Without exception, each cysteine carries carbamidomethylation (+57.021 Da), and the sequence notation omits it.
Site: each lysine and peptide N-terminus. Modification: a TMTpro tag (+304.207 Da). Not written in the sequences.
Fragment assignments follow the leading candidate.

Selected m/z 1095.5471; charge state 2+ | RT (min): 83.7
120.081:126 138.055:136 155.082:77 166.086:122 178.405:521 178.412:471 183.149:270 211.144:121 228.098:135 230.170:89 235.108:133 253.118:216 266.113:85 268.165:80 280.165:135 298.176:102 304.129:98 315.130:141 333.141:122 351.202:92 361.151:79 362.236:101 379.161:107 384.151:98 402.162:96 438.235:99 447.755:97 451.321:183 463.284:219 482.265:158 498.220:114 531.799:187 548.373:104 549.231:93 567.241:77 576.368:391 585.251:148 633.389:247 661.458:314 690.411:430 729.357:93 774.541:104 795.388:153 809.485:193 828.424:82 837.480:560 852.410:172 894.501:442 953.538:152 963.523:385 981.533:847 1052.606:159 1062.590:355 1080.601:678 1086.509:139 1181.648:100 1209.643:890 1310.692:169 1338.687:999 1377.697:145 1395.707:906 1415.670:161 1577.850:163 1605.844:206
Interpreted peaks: {"166.086": "y1+ +F", "253.118": "y2+ +S", "498.220": "y5+ +TGS", "585.251": "y6+ +S", "795.388": "y8+ +PL", "852.410": "y9+ +G", "362.236": "b1+ +G", "463.284": "b2+ +T", "576.368": "b3+ +L", "633.389": "b4+ +G", "690.411": "b5+ +G", "837.480": "b6+ +F", "894.501": "b7+ +G", "981.533": "b8+ +S", "1080.601": "b9+ +V", "1209.643": "b10+ +E", "1338.687": "b11+ +E", "1395.707": "b12+ +G", "1605.844": "b14+ +PL", "235.108": "y2-H2O+", "379.161": "y4-H2O+", "567.241": "y6-H2O+", "963.523": "b8-H2O+", "1062.590": "b9-H2O+", "1377.697": "b12-H2O+", "548.373": "a3+", "809.485": "a6+", "953.538": "a8+", "1052.606": "a9+", "1181.648": "a10+", "1310.692": "a11+", "1577.850": "a14+", "155.082": "internal GP", "183.149": "internal PL-CO", "211.144": "internal PL", "268.165": "internal GPL", "280.165": "internal PLS-H2O", "298.176": "internal PLS", "333.141": "internal STGS", "120.081": "imm. F"}
Sequence: GTLGGFGSVEEGPLSTGSSF
ID confidence: 99%
Modifications: only the fixed ones | Precursor mass error: -0.7 ppm | Backbone bonds with an ion: 16 of 19 | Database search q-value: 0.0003 | From protein: 17S U2 SnRNP complex component HTATSF1 (HTATSF1, O43719) | Location: 725-744 | Organism: Homo sapiens | Precursor neutral mass: 2189.080 Da

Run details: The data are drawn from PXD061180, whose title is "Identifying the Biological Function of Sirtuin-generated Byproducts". The biological source of the sample is Homo sapiens. Protein cleavage by trypsin. Instrument: Orbitrap Fusion Lumos (fragmentation by HCD).